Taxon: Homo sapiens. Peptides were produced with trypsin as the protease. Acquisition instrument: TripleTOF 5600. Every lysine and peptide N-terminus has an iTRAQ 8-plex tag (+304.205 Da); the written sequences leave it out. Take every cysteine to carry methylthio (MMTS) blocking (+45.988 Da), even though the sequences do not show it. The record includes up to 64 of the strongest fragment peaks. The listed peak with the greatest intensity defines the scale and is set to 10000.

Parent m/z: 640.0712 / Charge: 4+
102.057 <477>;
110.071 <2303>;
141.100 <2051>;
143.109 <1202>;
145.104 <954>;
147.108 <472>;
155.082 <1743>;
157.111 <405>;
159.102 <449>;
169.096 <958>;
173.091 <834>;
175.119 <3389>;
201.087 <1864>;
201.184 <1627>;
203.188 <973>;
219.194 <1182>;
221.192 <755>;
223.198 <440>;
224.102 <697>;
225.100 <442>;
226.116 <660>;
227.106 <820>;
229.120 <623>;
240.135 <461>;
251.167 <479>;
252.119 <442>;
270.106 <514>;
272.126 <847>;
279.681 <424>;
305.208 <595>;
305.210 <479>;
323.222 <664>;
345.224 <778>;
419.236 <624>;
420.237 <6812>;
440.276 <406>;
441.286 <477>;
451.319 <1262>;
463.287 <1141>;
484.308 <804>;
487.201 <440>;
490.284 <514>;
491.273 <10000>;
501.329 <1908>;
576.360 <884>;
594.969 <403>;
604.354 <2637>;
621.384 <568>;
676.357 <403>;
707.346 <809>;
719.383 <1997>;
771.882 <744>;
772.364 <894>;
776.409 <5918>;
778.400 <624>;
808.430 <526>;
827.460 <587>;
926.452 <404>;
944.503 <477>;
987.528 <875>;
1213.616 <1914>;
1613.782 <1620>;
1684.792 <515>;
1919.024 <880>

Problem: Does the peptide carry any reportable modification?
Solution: None to report.

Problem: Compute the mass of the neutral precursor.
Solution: (m/z − 1.00728) × 4 = 2556.256 Da.

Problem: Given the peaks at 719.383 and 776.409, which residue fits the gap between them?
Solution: The spacing comes out at 57.026. That corresponds to glycine (G), residue mass 57.021.

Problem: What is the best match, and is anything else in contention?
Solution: {"DALDGPAAEAEPEHSFDGLRR": 0.99}

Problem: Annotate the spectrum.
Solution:
102.06	Imm-E
110.07	Imm-H
155.08	internal GP
169.10	internal PA
173.09	internal AE-CO
175.12	y1
201.09	internal AE
225.10	internal HS
229.12	internal LD
240.14	internal PAA
251.17	y4++
270.11	internal DGP
272.13	internal AAE
305.21	tag ion
420.24	b1
463.29	a2
484.31	y4-NH3
491.27	b2
501.33	y4
576.36	a3
604.35	b3
707.35	y12++
719.38	b4
771.88	y13++
776.41	b5
944.50	b7
987.53	y8
1213.62	y10
1613.78	y14
1684.79	y15

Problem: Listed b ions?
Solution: b1, b2, b3, b4, b5 and b7.

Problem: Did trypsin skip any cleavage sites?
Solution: Missed cleavage count: 1; located after R20.

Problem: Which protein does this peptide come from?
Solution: Plectin (PLEC, Q15149), residues 2768 to 2788.